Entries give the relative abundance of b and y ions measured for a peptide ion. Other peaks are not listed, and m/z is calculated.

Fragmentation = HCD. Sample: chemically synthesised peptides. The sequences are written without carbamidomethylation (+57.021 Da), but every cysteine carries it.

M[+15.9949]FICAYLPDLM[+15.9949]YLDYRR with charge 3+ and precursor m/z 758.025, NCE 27
175.119 4 y1
247.645 2 y3^2+
295.111 26 b2
408.195 32 b3
494.283 4 y3
568.226 3 b4
573.292 9 y8^2+
639.263 2 b5
679.332 17 y10^2+
735.874 13 y11^2+
802.326 2 b6
817.406 28 y12^2+
852.924 29 y13^2+
915.410 1 b7
932.940 100 y14^2+
989.482 47 y15^2+
1063.016 8 y16^2+
1145.577 1 y8

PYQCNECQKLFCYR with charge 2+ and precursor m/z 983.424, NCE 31
175.119 26 y1
261.123 46 b2
338.182 24 y2
389.182 58 b3
498.213 68 y3
549.213 15 b4
587.778 3 y8^2+
645.281 100 y4
652.300 2 y9^2+
661.287 1 b10^2+
663.255 9 b5
709.321 7 y10^2+
758.365 81 y5
789.337 30 y11^2+
792.298 20 b6
853.366 81 y12^2+
886.460 44 y6
934.897 82 y13^2+
952.329 7 b7
1014.519 28 y7
1080.387 8 b8
1174.550 59 y8
1208.482 17 b9
1303.592 41 y9
1321.566 18 b10
1417.635 44 y10
1468.635 13 b11
1577.666 66 y11
1628.665 3 b12
1705.724 16 y12
1791.729 4 b13
1868.788 4 y13

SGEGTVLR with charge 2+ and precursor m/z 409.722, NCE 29
145.061 36 b2
175.119 45 y1
274.103 4 b3
288.203 39 y2
387.271 20 y3
488.319 17 y4
545.341 100 y5
674.383 28 y6
731.405 16 y7

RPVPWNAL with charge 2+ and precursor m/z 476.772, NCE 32
132.102 41 y1
203.139 20 y2
225.645 4 b4^2+
254.161 34 b2
317.182 5 y3
318.684 5 b5^2+
353.230 100 b3
375.706 10 b6^2+
411.224 12 b7^2+
450.282 7 b4
600.314 4 y5
636.362 44 b5
750.405 82 b6
821.442 22 b7

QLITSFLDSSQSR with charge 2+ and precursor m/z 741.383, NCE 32
175.119 8 y1
242.150 65 b2
262.151 6 y2
355.234 33 b3
390.210 5 y3
396.696 1 y7^2+
456.282 2 b4
470.230 1 y8^2+
477.242 9 y4
543.314 1 b5
564.270 65 y10^2+
564.274 65 y5
677.354 1 y12^2+
679.301 50 y6
690.382 1 b6
792.385 52 y7
918.493 1 b8
939.453 42 y8
1026.485 56 y9
1127.533 100 y10
1240.617 59 y11
1353.701 3 y12

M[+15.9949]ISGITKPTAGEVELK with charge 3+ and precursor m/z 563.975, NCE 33
147.113 21 y1
260.197 34 y2
261.127 33 b2
348.159 12 b3
389.239 8 y3
405.180 5 b4
472.258 33 y9^2+
473.257 1 b9^2+
488.308 12 y4
536.306 13 y10^2+
586.830 9 y11^2+
601.808 1 b12^2+
617.350 2 y5
643.372 4 y12^2+
671.882 19 y13^2+
674.372 14 y6
715.398 88 y14^2+
745.409 17 y7
747.407 1 b7
771.940 8 y15^2+
846.457 16 y8
943.509 100 y9
945.507 4 b9
1071.604 6 y10
1172.652 7 y11

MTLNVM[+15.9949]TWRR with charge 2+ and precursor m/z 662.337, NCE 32
175.119 100 y1
233.095 42 b2
346.180 9 b3
460.222 22 b4
489.751 6 y7^2+
546.293 8 y8^2+
559.291 17 b5
596.816 6 y9^2+
618.347 15 y4
864.451 7 y6
1149.554 15 b9